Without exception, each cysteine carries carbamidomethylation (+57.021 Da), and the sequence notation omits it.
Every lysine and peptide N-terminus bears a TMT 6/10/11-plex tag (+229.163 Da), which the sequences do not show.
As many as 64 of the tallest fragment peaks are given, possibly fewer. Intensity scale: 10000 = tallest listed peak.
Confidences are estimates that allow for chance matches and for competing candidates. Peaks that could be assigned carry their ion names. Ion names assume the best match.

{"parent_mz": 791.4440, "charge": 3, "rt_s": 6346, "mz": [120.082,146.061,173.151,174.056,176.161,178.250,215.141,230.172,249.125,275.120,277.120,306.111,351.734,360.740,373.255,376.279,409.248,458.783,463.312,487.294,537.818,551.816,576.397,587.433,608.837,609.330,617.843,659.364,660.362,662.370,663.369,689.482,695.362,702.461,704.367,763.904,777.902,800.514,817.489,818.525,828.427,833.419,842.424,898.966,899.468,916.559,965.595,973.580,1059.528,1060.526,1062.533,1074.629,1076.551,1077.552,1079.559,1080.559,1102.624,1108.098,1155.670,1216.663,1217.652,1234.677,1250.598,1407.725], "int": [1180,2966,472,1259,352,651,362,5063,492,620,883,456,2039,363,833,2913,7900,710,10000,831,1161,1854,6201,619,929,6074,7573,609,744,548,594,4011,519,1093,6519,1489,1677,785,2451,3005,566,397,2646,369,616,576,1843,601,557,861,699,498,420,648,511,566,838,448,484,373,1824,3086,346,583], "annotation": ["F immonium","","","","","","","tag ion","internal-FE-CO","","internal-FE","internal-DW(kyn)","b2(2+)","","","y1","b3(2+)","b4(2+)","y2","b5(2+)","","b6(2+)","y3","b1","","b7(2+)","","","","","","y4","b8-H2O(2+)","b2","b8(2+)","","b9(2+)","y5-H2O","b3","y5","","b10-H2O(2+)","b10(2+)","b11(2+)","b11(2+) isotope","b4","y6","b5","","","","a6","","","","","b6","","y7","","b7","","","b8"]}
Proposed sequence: KDDVGEDW(kyn)FELISK
Confidence: 90%
PTMs: oxidation to kynurenine on W8 | Theoretical neutral mass: 2371.2880 Da | Precursor error: +9.3 ppm | Intensity explained: 72% | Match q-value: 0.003 | From protein: Lysine--tRNA ligase (lysS, B8FZE8) | Residues: 84-97 | Order not fixed by the main ion series: none

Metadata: Species of origin: Desulfitobacterium hafniense DCB-2. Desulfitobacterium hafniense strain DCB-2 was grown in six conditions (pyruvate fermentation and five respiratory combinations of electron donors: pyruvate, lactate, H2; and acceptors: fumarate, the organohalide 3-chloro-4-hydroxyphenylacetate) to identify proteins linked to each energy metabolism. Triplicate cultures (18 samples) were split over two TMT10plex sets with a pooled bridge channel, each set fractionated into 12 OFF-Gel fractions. Recorded for this sample: strain: DCB-2; material: cells; extract: OFF-Gel peptide fraction; fraction: 01. The protease used was trypsin. Data were collected with HCD fragmentation on Orbitrap Fusion Lumos.